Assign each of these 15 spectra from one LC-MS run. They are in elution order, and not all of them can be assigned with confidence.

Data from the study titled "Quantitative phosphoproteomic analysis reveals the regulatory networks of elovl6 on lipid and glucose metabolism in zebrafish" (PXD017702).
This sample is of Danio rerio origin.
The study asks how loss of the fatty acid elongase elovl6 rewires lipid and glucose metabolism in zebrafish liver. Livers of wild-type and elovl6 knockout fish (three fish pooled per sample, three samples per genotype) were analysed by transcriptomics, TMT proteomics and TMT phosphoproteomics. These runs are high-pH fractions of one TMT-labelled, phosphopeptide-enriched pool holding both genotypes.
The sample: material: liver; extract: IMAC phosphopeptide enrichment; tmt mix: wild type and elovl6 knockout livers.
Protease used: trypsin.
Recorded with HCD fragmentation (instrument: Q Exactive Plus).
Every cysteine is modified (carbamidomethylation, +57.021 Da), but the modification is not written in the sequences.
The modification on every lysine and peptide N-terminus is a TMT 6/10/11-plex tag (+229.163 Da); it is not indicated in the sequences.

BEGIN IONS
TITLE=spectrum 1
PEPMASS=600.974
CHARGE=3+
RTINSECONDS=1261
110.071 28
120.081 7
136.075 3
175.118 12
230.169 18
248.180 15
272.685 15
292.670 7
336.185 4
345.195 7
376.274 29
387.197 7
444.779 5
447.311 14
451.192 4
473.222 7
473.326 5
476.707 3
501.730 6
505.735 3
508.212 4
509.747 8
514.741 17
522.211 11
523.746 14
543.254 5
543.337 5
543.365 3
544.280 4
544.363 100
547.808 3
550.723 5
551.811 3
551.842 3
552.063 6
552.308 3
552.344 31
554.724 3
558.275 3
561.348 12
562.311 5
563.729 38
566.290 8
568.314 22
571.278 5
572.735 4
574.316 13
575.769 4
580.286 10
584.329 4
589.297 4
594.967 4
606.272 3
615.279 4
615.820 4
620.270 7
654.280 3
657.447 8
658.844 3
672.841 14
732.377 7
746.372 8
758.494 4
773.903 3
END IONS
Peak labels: 376.27 y1; 447.31 y2; 544.36 y3; 272.69 y3++; 657.45 y4; 758.49 y5; 522.21 b6++; 572.74 b7++; 584.33 b3-H3PO4; 292.67 b3-H3PO4++; 336.19 b4-H3PO4++; 473.22 b6-H3PO4++; 523.75 b7-H3PO4++; 563.73 b7-H2O++; 580.29 b8-H3PO4++; 620.27 b8-H2O++; 568.31 parent-H3PO4+++; 594.97 parent-H2O+++; 230.17 intact tag
Interpretation: RES[+79.9663]SCNTLPAK
Probability: 90%
Alternatives: RESS[+79.9663]CNTLPAK, 10%
Modified residues: phosphorylation on S3 | Organism: Danio rerio

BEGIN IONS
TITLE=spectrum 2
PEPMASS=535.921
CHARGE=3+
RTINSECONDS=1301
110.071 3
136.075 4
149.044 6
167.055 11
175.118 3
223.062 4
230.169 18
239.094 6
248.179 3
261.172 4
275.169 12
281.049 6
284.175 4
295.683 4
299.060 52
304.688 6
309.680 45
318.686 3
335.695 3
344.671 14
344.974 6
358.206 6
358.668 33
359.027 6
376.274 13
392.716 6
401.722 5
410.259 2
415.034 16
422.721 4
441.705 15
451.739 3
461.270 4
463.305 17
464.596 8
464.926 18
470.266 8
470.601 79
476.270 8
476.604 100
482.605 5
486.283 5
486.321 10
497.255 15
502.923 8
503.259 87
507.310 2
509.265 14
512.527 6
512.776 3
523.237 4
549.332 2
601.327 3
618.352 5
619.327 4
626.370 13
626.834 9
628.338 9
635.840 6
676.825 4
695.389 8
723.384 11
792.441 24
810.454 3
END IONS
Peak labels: 376.27 y1; 463.31 y2; 626.37 y3; 549.33 b2; 275.17 b2++; 358.67 b3++; 695.39 y4-H3PO4; 792.44 y5-H3PO4; 618.35 b3-H3PO4; 309.68 b3-H3PO4++; 358.21 b4-H3PO4++; 441.71 b5-H3PO4++; 523.24 b6-H3PO4++; 503.26 parent-H3PO4+++; 136.08 Y immonium; 230.17 intact tag
Interpretation: YRS[+79.9663]PS[+79.9663]YSK
Probability: 99%
Modified residues: phosphorylation on S3 and phosphorylation on S5 | Organism: Danio rerio

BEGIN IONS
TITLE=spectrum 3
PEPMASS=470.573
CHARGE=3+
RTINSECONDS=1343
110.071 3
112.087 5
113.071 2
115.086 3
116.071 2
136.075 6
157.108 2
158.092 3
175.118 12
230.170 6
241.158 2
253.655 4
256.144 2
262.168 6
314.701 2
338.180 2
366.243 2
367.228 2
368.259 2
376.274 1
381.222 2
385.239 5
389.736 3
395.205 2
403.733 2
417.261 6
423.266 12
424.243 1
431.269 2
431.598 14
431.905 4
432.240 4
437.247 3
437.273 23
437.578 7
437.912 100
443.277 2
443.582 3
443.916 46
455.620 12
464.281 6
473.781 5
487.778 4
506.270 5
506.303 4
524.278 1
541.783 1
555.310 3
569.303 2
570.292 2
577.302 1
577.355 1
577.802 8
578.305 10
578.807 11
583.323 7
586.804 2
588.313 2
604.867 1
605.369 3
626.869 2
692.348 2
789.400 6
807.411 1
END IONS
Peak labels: 175.12 y1; 338.18 y2; 437.25 y3; 367.23 b1; 262.17 b2++; 403.73 b4++; 157.11 y1-H2O; 158.09 y1-NH3; 506.27 y4-H3PO4; 692.35 y5-H3PO4; 789.40 y6-H3PO4; 395.21 y6-H3PO4++; 506.30 b2-NH3; 253.66 b2-NH3++; 487.78 b6-H3PO4++; 437.91 parent-H3PO4+++; 110.07 H immonium; 112.09 R-NH3 immonium; 136.08 Y immonium; 230.17 intact tag
Interpretation: HRPWS[+79.9663]VYR
Probability: 99%
Modified residues: phosphorylation on S5 | Organism: Danio rerio

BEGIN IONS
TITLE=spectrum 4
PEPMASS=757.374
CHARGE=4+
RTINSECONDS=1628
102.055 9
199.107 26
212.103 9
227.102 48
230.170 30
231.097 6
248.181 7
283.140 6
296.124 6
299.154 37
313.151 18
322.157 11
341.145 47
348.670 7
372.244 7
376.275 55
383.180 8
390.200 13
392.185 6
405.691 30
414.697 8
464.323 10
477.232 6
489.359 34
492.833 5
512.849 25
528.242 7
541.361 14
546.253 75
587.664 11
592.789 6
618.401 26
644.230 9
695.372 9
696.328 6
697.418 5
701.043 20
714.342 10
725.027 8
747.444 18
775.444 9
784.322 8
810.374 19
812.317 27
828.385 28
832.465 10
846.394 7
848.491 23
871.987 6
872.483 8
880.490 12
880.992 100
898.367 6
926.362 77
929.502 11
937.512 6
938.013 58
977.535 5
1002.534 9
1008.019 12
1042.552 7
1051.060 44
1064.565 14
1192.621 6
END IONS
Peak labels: 376.28 y1; 489.36 y2; 618.40 y3; 747.44 y4; 848.49 y5; 977.54 y6; 1064.57 y7; 1192.62 y8; 775.44 y9++; 832.47 y10++; 880.99 y11++; 587.66 y11+++; 938.01 y12++; 1002.53 y13++; 1051.06 y14++; 701.04 y14+++; 390.20 b1; 477.23 b2; 644.23 b3; 812.32 b5; 926.36 b6; 871.99 y11-H2O++; 872.48 y11-NH3++; 929.50 y12-NH3++; 1042.55 y14-NH3++; 546.25 b3-H3PO4; 714.34 b5-H3PO4; 828.39 b6-H3PO4; 784.32 a5; 898.37 a6; 199.11 int(PE-CO); 212.10 int(NP); 227.10 int(PE); 231.10 int(ET); 283.14 int(PAN); 341.15 int(NPE); 697.42 int(PNKQ); 102.06 E immonium; 230.17 intact tag
Interpretation: CSS[+79.9663]PANPENPNKQSETEELK
Probability: 98%
Modified residues: phosphorylation on S3 | Organism: Danio rerio

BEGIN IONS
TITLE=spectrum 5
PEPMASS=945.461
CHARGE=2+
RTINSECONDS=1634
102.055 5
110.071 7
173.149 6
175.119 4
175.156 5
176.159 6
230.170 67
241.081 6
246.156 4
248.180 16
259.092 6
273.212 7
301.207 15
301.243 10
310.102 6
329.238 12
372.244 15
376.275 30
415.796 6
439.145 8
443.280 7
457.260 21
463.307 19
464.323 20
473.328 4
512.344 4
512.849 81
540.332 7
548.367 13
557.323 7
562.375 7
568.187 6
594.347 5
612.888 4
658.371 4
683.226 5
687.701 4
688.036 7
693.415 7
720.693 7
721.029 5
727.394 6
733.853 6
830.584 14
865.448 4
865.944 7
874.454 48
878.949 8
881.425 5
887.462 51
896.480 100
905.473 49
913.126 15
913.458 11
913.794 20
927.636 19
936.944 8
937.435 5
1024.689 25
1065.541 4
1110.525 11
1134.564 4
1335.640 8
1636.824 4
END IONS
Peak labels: 376.28 y1; 463.31 y2; 562.38 y3; 693.42 y4; 1065.54 y7; 329.24 b1; 443.28 b2; 557.32 b3; 658.37 b4; 1134.56 y8-H3PO4; 727.39 b5-H3PO4; 301.24 a1; 936.94 parent-NH3++; 102.06 E immonium; 230.17 intact tag
Interpretation: VNNTS[+79.9663]ENEMVSK
Probability: 98%
Modified residues: phosphorylation on S5 | Organism: Danio rerio

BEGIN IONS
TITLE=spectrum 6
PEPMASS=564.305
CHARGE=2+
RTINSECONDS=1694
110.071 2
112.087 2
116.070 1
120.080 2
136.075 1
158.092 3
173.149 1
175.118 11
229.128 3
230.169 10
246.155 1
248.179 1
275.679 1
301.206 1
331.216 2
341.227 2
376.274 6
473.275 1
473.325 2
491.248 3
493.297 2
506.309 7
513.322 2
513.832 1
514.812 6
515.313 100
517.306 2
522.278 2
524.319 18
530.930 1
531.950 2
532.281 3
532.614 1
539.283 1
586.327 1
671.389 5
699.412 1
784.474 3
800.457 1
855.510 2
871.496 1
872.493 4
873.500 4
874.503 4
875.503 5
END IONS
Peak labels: 175.12 y1; 246.16 y2; 517.31 y5; 331.22 b1; 158.09 y1-NH3; 229.13 y2-NH3; 341.23 y3-H2O; 586.33 y6-H3PO4; 699.41 y7-H3PO4; 513.32 b3-H3PO4; 671.39 b5-H3PO4; 784.47 b6-H3PO4; 855.51 b7-H3PO4; 515.31 parent-H3PO4++; 112.09 R-NH3 immonium; 230.17 intact tag
Interpretation: TLS[+79.9663]GTLAR
Probability: 95%
Modified residues: phosphorylation on S3 | Organism: Danio rerio

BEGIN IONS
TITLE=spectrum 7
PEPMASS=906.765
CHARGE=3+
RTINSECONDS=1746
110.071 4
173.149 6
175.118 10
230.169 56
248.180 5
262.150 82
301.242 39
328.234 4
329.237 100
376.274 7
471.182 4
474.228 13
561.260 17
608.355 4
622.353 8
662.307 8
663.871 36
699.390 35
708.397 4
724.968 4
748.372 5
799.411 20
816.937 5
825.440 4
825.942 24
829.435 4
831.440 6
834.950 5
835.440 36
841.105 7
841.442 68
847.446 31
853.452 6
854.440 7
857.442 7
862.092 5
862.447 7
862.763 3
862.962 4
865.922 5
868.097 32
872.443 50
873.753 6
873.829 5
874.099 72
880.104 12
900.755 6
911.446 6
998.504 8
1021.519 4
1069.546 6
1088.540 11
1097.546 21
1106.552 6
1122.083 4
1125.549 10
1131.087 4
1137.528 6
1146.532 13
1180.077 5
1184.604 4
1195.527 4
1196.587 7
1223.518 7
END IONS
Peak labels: 175.12 y1; 262.15 y2; 474.23 y4; 561.26 y5; 662.31 y6; 872.44 y8; 1223.52 y11; 1195.53 y21++; 329.24 b1; 799.41 b7; 622.35 b9++; 748.37 b11++; 854.44 y8-H2O; 1125.55 y11-H3PO4; 1196.59 y12-H3PO4; 911.45 y15-H3PO4++; 1146.53 y21-H3PO4++; 663.87 b10-H3PO4++; 699.39 b11-H3PO4++; 1180.08 b20-H3PO4++; 301.24 a1; 874.10 parent-H3PO4+++; 900.76 parent-H2O+++; 471.18 int(PGGSGD); 230.17 intact tag
Interpretation: VPGGSGDSKT[+79.9663]APSS[+79.9663]PLTSPDSR
Probability: 85%
Alternatives: VPGGSGDS[+79.9663]KTAPSS[+79.9663]PLTSPDSR, 5%
Modified residues: phosphorylation on T10 and phosphorylation on S14 | Organism: Danio rerio

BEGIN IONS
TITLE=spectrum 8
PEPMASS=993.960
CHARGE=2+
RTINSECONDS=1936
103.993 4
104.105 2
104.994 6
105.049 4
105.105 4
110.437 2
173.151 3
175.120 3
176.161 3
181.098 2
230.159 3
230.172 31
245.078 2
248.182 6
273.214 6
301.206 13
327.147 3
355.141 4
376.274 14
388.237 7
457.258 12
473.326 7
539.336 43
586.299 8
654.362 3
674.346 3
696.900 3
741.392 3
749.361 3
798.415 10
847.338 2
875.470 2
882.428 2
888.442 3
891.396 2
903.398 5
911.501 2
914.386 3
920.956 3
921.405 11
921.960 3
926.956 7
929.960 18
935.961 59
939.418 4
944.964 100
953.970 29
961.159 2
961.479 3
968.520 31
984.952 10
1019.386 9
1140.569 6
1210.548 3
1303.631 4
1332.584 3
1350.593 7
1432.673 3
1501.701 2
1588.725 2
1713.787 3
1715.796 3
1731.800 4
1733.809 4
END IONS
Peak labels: 376.27 y1; 539.34 y2; 654.36 y3; 741.39 y4; 798.42 y5; 911.50 y6; 968.52 y7; 1140.57 y9; 1303.63 y10; 1432.67 y11; 301.21 b1; 388.24 b2; 847.34 b5; 1019.39 b7; 1501.70 y12-H3PO4; 1588.73 y13-H3PO4; 457.26 b3-H3PO4; 586.30 b4-H3PO4; 749.36 b5-H3PO4; 921.41 b7-H3PO4; 1350.59 b12-H3PO4; 273.21 a1; 944.96 parent-H3PO4++; 984.95 parent-H2O++
Interpretation: ASS[+79.9663]EYGDGLGSDYK
Probability: 99%
Modified residues: phosphorylation on S3 | Organism: Danio rerio

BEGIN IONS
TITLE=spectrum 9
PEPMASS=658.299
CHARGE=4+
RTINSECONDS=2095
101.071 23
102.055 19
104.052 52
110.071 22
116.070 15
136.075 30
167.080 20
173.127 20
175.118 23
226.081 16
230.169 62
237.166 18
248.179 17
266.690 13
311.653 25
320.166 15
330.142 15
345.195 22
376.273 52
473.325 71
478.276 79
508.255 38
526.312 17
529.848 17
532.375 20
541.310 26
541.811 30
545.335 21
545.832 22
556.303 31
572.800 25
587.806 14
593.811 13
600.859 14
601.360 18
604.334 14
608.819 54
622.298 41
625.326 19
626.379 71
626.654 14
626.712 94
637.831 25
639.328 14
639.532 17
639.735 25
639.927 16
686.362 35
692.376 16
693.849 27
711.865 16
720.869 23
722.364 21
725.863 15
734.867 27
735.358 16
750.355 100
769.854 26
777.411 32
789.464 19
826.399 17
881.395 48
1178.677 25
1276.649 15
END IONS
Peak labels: 376.27 y1; 532.38 y2; 266.69 y2++; 478.28 y6++; 345.20 b1; 508.26 b2; 622.30 b3; 750.36 b4; 881.40 b5; 556.30 y8-H3PO4++; 637.83 y9-H3PO4++; 686.36 y10-H3PO4++; 769.85 y11-H3PO4++; 826.40 y12-H3PO4++; 722.36 a4; 101.07 Q immonium; 104.05 M immonium; 136.08 Y immonium; 230.17 intact tag
Interpretation: DYNQMIS[+79.9663]PYSS[+79.9663]PNPDRK
Probability: 70%
Alternatives: DYNQMIS[+79.9663]PYS[+79.9663]SPNPDRK, 25%
Organism: Danio rerio

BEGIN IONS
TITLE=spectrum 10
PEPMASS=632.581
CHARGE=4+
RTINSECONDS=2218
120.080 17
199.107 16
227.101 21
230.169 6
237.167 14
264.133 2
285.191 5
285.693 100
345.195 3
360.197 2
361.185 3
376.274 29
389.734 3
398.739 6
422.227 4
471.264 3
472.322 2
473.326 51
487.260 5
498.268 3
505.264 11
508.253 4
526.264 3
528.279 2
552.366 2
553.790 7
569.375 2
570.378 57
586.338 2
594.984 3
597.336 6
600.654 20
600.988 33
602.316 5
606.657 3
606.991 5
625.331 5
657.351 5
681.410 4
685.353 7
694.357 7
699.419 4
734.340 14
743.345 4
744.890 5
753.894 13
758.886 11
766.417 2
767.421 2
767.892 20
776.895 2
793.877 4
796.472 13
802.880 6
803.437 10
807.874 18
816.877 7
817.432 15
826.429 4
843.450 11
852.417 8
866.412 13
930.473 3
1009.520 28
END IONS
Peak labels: 376.27 y1; 473.33 y2; 237.17 y2++; 570.38 y3; 285.69 y3++; 699.42 y4; 796.47 y5; 398.74 y5++; 345.20 b1; 843.45 b5; 422.23 b5++; 743.35 b11++; 816.88 b12++; 866.41 b13++; 552.37 y3-H2O; 681.41 y4-H2O; 389.73 y5-H2O++; 1009.52 b7-H3PO4; 505.26 b7-H3PO4++; 553.79 b8-H3PO4++; 602.32 b9-H3PO4++; 694.36 b11-H3PO4++; 734.34 b11-H2O++; 767.89 b12-H3PO4++; 807.87 b12-H2O++; 817.43 b13-H3PO4++; 930.47 b15-H3PO4++; 199.11 int(PE-CO); 227.10 int(PE); 526.26 int(PPPSF); 528.28 int(PPSFV); 625.33 int(PPPSFV); 120.08 F immonium; 230.17 intact tag
Interpretation: DVQRDPS[+79.9663]PPPSFVPEPPK
Probability: 99%
Modified residues: phosphorylation on S7 | Organism: Danio rerio

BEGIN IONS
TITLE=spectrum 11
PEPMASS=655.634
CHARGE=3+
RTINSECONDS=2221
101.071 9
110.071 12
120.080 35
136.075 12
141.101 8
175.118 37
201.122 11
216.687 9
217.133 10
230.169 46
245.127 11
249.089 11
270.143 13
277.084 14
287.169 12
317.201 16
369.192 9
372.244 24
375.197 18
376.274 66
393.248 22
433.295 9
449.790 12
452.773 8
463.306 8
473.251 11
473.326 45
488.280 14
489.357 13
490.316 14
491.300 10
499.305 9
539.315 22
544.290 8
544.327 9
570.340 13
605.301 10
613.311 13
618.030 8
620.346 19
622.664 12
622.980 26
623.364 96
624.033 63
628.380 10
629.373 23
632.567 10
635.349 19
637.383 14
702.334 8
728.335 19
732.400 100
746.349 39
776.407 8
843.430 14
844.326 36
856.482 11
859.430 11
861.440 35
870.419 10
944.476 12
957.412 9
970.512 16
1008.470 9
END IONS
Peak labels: 175.12 y1; 375.20 y3; 488.28 y4; 635.35 y5; 732.40 y6; 861.44 y7; 1008.47 y8; 317.20 b1; 844.33 b6; 957.41 b7; 843.43 y7-H2O; 944.48 y8-CH4SO; 473.25 b3-H3PO4; 544.29 b4-H3PO4; 746.35 b6-H3PO4; 859.43 b7-H3PO4; 120.08 F immonium; 230.17 intact tag
Interpretation: SSS[+79.9663]ASDIM[+15.9949]EPFIAER
Probability: 40%
Alternatives: SS[+79.9663]SASDIM[+15.9949]EPFIAER, 40%; SSSAS[+79.9663]DIM[+15.9949]EPFIAER, 20%
Organism: Danio rerio

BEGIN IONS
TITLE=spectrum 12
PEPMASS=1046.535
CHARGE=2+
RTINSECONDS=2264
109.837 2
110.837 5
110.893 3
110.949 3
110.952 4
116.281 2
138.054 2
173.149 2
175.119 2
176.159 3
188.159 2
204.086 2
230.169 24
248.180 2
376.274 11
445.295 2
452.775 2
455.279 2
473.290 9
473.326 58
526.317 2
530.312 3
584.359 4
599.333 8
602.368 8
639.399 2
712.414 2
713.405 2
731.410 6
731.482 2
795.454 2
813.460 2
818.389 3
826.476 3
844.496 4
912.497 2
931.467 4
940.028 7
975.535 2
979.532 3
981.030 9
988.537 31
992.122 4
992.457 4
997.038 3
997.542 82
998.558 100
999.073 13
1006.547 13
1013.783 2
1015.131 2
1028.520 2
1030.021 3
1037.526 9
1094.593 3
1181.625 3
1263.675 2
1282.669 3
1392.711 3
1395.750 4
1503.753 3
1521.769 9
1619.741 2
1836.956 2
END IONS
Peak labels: 376.27 y1; 473.33 y2; 602.37 y3; 1619.74 b11; 584.36 y3-H2O; 1392.71 b10-H3PO4; 1521.77 b11-H3PO4; 997.54 parent-H3PO4++; 1037.53 parent-H2O++; 230.17 intact tag
Interpretation: S[+79.9663]RVSALETRT[+79.9663]EPK
Probability: 40%
Alternatives: S[+79.9663]RVSALET[+79.9663]RTEPK, 30%; S[+79.9663]RVS[+79.9663]ALETRTEPK, 10%

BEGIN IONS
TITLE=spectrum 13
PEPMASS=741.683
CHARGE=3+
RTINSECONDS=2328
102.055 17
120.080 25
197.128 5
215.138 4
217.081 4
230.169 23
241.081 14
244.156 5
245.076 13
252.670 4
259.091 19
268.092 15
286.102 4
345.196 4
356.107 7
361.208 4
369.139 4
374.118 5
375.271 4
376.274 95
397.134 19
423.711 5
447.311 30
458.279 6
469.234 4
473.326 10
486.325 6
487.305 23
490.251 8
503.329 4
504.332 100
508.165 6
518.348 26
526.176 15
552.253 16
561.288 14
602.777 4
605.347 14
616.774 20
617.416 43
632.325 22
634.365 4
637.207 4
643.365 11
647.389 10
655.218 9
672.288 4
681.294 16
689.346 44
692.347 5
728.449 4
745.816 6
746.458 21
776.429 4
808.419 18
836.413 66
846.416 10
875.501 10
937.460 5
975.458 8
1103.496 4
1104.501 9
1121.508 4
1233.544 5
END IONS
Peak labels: 376.27 y1; 504.33 y2; 252.67 y2++; 617.42 y3; 746.46 y4; 875.50 y5; 361.21 b1; 490.25 b2; 561.29 b3; 632.33 b4; 689.35 b5; 836.41 b6; 937.46 b7; 486.33 y2-H2O; 487.31 y2-NH3; 244.16 y2-NH3++; 728.45 y4-H2O; 1121.51 b9-H3PO4; 808.42 a6; 217.08 int(DE-CO); 241.08 int(EE-H2O); 245.08 int(DE); 259.09 int(EE); 356.11 int(DEE-H2O); 374.12 int(DEE); 102.06 E immonium; 120.08 F immonium; 230.17 intact tag
Interpretation: MEAAGFTS[+79.9663]DEEEIQK
Probability: 99%
Modified residues: phosphorylation on S8 | Organism: Danio rerio

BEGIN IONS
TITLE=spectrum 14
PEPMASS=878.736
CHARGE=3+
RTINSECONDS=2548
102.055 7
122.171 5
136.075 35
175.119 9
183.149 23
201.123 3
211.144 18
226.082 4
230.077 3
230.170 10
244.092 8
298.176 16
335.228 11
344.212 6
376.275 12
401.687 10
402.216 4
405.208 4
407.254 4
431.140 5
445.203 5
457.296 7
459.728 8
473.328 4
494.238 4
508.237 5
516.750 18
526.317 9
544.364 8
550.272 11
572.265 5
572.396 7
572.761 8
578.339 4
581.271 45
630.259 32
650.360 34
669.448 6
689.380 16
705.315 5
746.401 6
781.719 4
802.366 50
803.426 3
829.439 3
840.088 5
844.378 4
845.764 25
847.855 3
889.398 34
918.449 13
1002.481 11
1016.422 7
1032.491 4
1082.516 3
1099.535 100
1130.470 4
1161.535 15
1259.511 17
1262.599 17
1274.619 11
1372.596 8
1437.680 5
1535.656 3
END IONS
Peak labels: 175.12 y1; 405.21 y3; 705.32 y6; 802.37 y7; 401.69 y7++; 889.40 y8; 445.20 y8++; 1002.48 y9; 1099.54 y10; 550.27 y10++; 1262.60 y11; 344.21 b1; 457.30 b2; 844.38 b5; 1016.42 b7; 1130.47 b8; 1259.51 b9; 1372.60 b10; 1535.66 b11; 1082.52 y10-NH3; 526.32 b3-H3PO4; 689.38 b4-H3PO4; 746.40 b5-H3PO4; 803.43 b6-H3PO4; 918.45 b7-H3PO4; 1032.49 b8-H3PO4; 1161.54 b9-H3PO4; 1274.62 b10-H3PO4; 1437.68 b11-H3PO4; 183.15 int(PL-CO); 201.12 int(LS); 211.14 int(PL); 226.08 int(NE-H2O); 230.08 int(DN); 244.09 int(NE); 298.18 int(PLS); 102.06 E immonium; 136.08 Y immonium; 230.17 intact tag
Interpretation: NLS[+79.9663]YGGDNELYPLSPGNETER
Probability: 99%
Modified residues: phosphorylation on S3 | Organism: Danio rerio

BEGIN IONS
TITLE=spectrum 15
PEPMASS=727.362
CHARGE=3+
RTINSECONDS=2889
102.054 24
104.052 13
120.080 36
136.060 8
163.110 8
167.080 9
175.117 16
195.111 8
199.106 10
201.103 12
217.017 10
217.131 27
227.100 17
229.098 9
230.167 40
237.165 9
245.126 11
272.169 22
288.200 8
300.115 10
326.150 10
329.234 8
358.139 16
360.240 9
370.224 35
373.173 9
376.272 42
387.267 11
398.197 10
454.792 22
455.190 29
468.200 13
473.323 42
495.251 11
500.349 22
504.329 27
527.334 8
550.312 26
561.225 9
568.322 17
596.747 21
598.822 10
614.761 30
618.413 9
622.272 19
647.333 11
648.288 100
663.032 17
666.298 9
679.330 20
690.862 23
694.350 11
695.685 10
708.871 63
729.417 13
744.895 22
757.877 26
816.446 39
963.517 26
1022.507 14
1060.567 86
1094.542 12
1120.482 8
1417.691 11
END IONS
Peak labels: 175.12 y1; 288.20 y2; 387.27 y3; 500.35 y4; 729.42 y6; 816.45 y7; 963.52 y8; 1060.57 y9; 1417.69 y12; 757.88 y13++; 468.20 b2; 666.30 b4; 1120.48 b8; 370.22 b2-H3PO4; 568.32 b4-H3PO4; 648.29 b4-H2O; 1022.51 b8-H3PO4; 326.15 int(PPM); 358.14 int(PME); 455.19 int(PPME); 561.23 int(PFSND); 102.05 E immonium; 104.05 M immonium; 120.08 F immonium; 230.17 intact tag
Interpretation: AS[+79.9663]PTPPMEPFSNDIVLR
Probability: 99%
Modified residues: phosphorylation on S2 | Organism: Danio rerio